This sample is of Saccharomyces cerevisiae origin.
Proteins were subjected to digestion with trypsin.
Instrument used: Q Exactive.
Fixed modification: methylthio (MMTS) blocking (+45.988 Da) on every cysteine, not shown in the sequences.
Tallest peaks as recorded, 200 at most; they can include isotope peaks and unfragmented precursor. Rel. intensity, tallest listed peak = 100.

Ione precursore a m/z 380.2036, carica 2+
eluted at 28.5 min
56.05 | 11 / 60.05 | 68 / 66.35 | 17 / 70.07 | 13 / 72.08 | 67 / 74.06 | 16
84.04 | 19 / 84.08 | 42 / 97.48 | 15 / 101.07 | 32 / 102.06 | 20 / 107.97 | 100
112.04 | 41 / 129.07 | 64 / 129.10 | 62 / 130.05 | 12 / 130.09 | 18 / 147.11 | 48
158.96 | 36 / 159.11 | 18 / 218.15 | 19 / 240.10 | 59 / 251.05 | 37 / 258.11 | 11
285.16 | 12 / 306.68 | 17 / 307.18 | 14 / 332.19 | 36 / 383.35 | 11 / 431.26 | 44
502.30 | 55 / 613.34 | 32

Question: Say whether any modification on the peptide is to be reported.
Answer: Yes, as follows: acetylation on the N-terminus.

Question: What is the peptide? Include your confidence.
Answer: (ac)-SQAVNAK, probability 99%

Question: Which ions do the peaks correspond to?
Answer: 60.05 -> Imm-S | 72.08 -> Imm-V | 129.10 -> y_1-18 | 240.10 -> b_2-18 | 502.30 -> y_5 | 147.11 -> y_1 | 431.26 -> y_4 | 84.08 -> Imm-K-17 | 332.19 -> y_3 | 613.34 -> y_6-17 | 101.07 -> Imm-Q | 102.06 -> a_1 | 218.15 -> y_2 | 84.04 -> Imm-Q-17 | 130.09 -> y_1-17 | 130.05 -> b_1 | 285.16 -> internal AVN | 258.11 -> b_2